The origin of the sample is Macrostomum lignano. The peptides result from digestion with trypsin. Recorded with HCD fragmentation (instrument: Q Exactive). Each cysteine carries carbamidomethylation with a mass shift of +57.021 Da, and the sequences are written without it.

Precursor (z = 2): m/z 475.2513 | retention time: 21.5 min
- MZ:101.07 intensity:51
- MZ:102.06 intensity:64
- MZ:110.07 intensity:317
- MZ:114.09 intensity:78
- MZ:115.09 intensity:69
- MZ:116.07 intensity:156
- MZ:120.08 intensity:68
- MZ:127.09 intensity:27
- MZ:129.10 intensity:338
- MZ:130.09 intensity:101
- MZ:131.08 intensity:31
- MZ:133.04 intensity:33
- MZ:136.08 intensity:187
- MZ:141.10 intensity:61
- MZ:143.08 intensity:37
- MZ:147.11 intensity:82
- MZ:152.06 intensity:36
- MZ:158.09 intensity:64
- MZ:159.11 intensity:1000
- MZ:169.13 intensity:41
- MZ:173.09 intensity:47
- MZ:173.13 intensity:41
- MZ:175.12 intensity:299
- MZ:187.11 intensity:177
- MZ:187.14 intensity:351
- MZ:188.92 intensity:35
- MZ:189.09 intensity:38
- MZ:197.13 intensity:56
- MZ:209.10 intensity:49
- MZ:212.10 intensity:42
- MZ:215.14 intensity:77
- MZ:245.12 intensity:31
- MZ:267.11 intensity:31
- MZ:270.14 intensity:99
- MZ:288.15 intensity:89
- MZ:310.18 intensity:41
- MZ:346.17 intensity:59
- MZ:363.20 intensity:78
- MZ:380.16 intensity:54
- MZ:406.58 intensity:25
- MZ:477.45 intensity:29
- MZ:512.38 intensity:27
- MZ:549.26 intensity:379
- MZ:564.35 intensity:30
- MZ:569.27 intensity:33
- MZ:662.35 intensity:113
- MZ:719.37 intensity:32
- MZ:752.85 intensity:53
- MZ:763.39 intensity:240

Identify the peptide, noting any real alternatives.
SVTLGETSR
Assignment confidence: 0.98

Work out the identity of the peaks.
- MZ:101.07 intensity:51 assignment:?
- MZ:102.06 intensity:64 assignment:immonium E
- MZ:110.07 intensity:317 assignment:?
- MZ:114.09 intensity:78 assignment:?
- MZ:115.09 intensity:69 assignment:?
- MZ:116.07 intensity:156 assignment:?
- MZ:120.08 intensity:68 assignment:?
- MZ:127.09 intensity:27 assignment:?
- MZ:129.10 intensity:338 assignment:?
- MZ:130.09 intensity:101 assignment:?
- MZ:131.08 intensity:31 assignment:?
- MZ:133.04 intensity:33 assignment:?
- MZ:136.08 intensity:187 assignment:?
- MZ:141.10 intensity:61 assignment:?
- MZ:143.08 intensity:37 assignment:?
- MZ:147.11 intensity:82 assignment:?
- MZ:152.06 intensity:36 assignment:?
- MZ:158.09 intensity:64 assignment:y1-NH3
- MZ:159.11 intensity:1000 assignment:a2
- MZ:169.13 intensity:41 assignment:?
- MZ:173.09 intensity:47 assignment:?
- MZ:173.13 intensity:41 assignment:?
- MZ:175.12 intensity:299 assignment:y1
- MZ:187.11 intensity:177 assignment:b2
- MZ:187.14 intensity:351 assignment:internal TL-CO
- MZ:188.92 intensity:35 assignment:?
- MZ:189.09 intensity:38 assignment:internal TS
- MZ:197.13 intensity:56 assignment:internal TL-H2O
- MZ:209.10 intensity:49 assignment:?
- MZ:212.10 intensity:42 assignment:?
- MZ:215.14 intensity:77 assignment:internal TL
- MZ:245.12 intensity:31 assignment:y2-NH3
- MZ:267.11 intensity:31 assignment:?
- MZ:270.14 intensity:99 assignment:b3-H2O
- MZ:288.15 intensity:89 assignment:b3
- MZ:310.18 intensity:41 assignment:?
- MZ:346.17 intensity:59 assignment:y3-NH3
- MZ:363.20 intensity:78 assignment:y3
- MZ:380.16 intensity:54 assignment:?
- MZ:406.58 intensity:25 assignment:?
- MZ:477.45 intensity:29 assignment:?
- MZ:512.38 intensity:27 assignment:?
- MZ:549.26 intensity:379 assignment:y5
- MZ:564.35 intensity:30 assignment:?
- MZ:569.27 intensity:33 assignment:?
- MZ:662.35 intensity:113 assignment:y6
- MZ:719.37 intensity:32 assignment:?
- MZ:752.85 intensity:53 assignment:?
- MZ:763.39 intensity:240 assignment:y7

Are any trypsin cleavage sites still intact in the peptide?
Missed cleavages: none.

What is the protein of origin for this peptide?
UPAR/Ly6 domain-containing protein (BOX15_Mlig026439g1, A0A267DFP4), residues 58 to 66.